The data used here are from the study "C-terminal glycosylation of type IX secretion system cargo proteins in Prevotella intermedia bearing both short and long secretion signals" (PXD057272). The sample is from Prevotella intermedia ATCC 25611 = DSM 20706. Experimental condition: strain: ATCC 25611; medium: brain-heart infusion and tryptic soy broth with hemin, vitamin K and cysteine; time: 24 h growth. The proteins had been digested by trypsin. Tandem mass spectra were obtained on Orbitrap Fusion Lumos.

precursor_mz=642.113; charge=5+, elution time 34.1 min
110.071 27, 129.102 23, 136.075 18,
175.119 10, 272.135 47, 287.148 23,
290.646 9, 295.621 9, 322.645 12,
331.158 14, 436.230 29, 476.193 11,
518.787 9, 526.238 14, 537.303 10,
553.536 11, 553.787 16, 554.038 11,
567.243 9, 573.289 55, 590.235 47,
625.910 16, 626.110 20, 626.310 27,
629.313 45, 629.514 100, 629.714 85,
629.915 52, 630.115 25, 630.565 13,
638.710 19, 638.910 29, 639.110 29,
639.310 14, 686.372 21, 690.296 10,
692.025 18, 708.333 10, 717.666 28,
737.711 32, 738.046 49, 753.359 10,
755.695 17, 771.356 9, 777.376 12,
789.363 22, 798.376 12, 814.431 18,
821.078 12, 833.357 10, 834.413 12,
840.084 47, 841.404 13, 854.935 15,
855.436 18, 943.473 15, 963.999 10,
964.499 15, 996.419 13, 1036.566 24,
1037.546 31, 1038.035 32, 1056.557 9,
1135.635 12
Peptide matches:
1. RN(+0.98)GM(+15.99)NVGSYHFYRPQTPQLEQLHNFR (very strong)
Explained intensity: 68%; Bond coverage: 16 of 25; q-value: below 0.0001; Stretches of unproven order: R1-N2, G3-M4, Y12-Q18, N24-F25
Ion assignments:
* 629.514 = prec-CH4SO^5 isotope
* 629.714 = prec-CH4SO^5 2nd isotope
* 573.289 = y4
* 629.915 = prec-CH4SO^5 3rd isotope
* 738.046 = y17+++ isotope
* 272.135 = b2
* 840.084 = y20+++
* 590.235 = b5
* 629.313 = prec-CH4SO^5
* 737.711 = y17+++
* 436.230 = y3
* 639.110 = prec-NH3^5 2nd isotope
* 638.910 = prec-NH3^5 isotope
* 717.666 = b18+++
* 110.071 = imm. H
* 287.148 = y4++
* 686.372 = y5
* 638.710 = prec-NH3^5
* 814.431 = y6
* 136.075 = imm. Y
* 692.025 = y16+++
* 943.473 = y7
* 964.499 = y15++ isotope
* 526.238 = b5-CH4SO
* 639.310 = prec-NH3^5 3rd isotope
* 996.419 = b9
* 798.376 = b20+++
* 821.078 = y19+++
* 476.193 = b4
* 833.357 = b8
* 963.999 = y15++
* 175.119 = y1
* 567.243 = b10++
* 295.621 = b5++
* 1056.557 = y8